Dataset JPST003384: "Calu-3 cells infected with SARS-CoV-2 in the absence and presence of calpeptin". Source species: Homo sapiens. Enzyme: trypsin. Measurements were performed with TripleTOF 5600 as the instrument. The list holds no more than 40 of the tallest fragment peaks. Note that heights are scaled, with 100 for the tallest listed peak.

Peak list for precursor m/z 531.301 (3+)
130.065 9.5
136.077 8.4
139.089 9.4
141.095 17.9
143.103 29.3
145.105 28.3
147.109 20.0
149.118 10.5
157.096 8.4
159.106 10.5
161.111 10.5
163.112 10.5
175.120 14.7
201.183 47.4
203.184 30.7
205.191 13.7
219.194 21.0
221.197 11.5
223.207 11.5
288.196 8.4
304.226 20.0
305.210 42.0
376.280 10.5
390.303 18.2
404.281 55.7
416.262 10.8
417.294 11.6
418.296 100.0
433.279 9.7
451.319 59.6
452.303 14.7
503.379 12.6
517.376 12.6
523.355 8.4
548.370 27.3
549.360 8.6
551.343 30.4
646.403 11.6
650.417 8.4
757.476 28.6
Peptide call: (+304.21)-VFVGGDDFK(+304.21)
Chance of being right: 95%
PTMs: an iTRAQ 8-plex tag on the N-terminus and an iTRAQ 8-plex tag on K9 | Theoretical neutral mass: 1590.8867 Da | Matched intensity: 26% | Backbone bonds with an ion: 4 of 8 | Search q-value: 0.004 | Taxon: Homo sapiens | Residues whose order the peaks leave open: G4-F8
Peak identities: tag ion at 305.210, a1 at 376.280, b1 at 404.281, y1 at 451.319, a2 at 523.355, b2 at 551.343, b3 at 650.417